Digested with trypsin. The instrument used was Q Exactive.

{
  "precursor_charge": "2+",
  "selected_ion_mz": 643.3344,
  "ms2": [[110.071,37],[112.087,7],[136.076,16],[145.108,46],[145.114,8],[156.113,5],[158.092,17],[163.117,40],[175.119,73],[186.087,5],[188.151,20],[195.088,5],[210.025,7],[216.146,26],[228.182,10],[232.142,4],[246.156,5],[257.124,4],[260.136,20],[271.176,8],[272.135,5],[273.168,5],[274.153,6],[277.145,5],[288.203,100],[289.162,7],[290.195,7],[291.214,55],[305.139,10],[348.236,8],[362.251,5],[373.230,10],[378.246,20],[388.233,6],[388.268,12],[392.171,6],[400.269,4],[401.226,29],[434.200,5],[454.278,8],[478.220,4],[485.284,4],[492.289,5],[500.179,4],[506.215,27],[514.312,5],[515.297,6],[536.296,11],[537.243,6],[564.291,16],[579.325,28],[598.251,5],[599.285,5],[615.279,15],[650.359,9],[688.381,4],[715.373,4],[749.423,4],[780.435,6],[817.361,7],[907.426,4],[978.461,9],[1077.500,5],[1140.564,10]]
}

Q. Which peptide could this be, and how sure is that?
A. (itraq4)-DYNVSANSK(itraq4)
P(correct): 99%

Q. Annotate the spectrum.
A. 136.076 imm(Y) | 145.108 tag ion | 232.142 a(1) | 260.136 b(1) | 291.214 y(1) | 378.246 y(2) | 492.289 y(3) | 537.243 b(3) | 650.359 y(5) | 749.423 y(6)

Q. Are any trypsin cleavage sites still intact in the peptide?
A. No missed cleavages.

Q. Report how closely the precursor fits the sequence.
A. Since the calculated m/z is 643.3350, the error works out to -0.9 ppm.